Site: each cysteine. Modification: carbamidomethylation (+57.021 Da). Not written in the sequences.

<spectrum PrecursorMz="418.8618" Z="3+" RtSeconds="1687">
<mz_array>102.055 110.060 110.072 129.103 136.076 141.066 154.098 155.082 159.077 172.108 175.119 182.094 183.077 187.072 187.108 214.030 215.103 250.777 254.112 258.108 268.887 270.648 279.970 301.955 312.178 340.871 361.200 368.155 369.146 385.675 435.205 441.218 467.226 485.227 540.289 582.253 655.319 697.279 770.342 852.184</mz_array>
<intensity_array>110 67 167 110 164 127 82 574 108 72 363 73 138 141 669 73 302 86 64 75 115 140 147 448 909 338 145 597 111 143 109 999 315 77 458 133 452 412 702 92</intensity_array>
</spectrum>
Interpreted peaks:
y3 441.218
y2 312.178
y6 770.342
int DV-CO 187.108
b4-H2O 368.155
y4 540.289
y5 655.319
b7-H2O 697.279
y1 175.119
b5-H2O 467.226
int DV 215.103
Imm-H 110.072
y6^2+ 385.675
int AD 187.072
y4^2+ 270.648
b2-NH3 183.077
b6-H2O 582.253
Imm-E 102.055
y7^2+ 435.205
int AD-CO 159.077
int AAD 258.108
b2-H2O 182.094
a2 172.108
b3-NH3 254.112
Candidate sequences:
- QAADVDDVEHR | 99%
Elemental formula: C50H79N17O21 | Mass error: -0.1 ppm | Explained intensity: 74% | Backbone bonds with an ion: 7 of 10 | Precursor neutral mass: 1253.564 Da | Order not fixed by the main ion series: Q1-D4

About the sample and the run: The sample under study is from Arabidopsis thaliana. Recorded for this sample: strain: Columbia-0; genotype: wild type. Proteolytic enzyme: trypsin. Note that the data were acquired on Q Exactive HF with HCD fragmentation.